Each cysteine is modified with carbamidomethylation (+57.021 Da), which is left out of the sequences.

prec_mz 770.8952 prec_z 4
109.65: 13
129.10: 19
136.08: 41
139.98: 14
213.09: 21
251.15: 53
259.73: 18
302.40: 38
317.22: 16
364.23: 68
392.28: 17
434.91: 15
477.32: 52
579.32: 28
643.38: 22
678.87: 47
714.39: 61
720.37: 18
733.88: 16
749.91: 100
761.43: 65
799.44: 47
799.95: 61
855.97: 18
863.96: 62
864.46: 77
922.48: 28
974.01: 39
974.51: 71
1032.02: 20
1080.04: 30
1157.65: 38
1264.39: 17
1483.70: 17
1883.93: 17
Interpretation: IHILPSM[Oxidation]NPDGYEVAAAQGPNKPGYLVGR
Estimated confidence: 90%
Lower-ranked matches: none
PTMs: oxidation on M7 | Chemical formula: C137H214N38O41S | Theoretical neutral mass: 3079.5549 Da | Share of listed intensity explained: 75% | Backbone bonds with an ion: 12 of 28 | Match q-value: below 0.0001 | Protein: Carboxypeptidase N catalytic chain (CPN1, P15169) | Residues: 123-151 | Taxon: Homo sapiens | Measured neutral mass: 3079.552 Da
Labelled peaks: Imm-Y (136.08); int(PD) (213.09); b2 (251.15); b3 (364.23); b4 (477.32); y11++ (579.32); y13++ (678.87); y14++ (714.39); y21+++ (720.37); y15++ (749.91); y7 (761.43); y16++ (799.44); y17++ (863.96); y17++ iso1 (864.46); b8 (922.48); y19++ (974.01); y19++ iso1 (974.51); y21++ (1080.04); y11 (1157.65); b13 (1483.70)

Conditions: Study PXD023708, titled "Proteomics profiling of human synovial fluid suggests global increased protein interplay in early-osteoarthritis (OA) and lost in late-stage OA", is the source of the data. The sample was obtained from Homo sapiens. The sample: material: synovial fluid; clinical group: knee osteoarthritis. The digestion used trypsin. Spectra from Q Exactive HF-X, fragmentation method HCD.